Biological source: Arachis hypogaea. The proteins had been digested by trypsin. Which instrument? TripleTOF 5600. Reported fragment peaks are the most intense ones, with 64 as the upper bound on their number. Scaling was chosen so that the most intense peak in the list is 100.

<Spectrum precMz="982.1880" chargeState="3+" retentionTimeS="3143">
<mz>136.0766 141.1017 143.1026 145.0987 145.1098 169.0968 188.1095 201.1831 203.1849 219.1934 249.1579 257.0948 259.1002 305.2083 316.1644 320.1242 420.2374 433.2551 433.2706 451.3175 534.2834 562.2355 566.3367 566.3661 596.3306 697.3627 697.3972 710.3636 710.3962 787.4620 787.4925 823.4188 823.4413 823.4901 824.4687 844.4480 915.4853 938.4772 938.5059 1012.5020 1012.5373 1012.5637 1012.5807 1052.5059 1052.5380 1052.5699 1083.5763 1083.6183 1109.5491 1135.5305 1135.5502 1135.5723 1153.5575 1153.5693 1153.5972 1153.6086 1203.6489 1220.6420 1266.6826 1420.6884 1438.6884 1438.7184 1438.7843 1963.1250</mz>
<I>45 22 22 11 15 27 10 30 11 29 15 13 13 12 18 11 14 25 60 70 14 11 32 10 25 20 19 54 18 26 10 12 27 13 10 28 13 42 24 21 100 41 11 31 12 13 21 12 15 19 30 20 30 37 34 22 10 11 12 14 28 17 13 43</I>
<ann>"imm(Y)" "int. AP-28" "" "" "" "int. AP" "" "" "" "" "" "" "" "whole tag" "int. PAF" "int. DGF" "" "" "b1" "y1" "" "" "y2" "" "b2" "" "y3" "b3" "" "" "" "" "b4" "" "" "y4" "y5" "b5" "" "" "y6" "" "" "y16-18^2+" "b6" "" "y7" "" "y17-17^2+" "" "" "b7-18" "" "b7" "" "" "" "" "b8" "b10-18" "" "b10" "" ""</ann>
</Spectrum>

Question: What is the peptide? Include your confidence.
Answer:
- (+304.21)-QYNLDNTIDGFYIAPAFMDK(+304.21)	99%

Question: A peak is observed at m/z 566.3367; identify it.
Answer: That peak, m/z 566.3367, is y2: the last 2 residues (DK), charge 1+.

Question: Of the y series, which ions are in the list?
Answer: y1, y2, y3, y4, y5, y6 and y7.

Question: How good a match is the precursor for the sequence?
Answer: The m/z should be 982.1719 in theory, so the error is +16.4 ppm.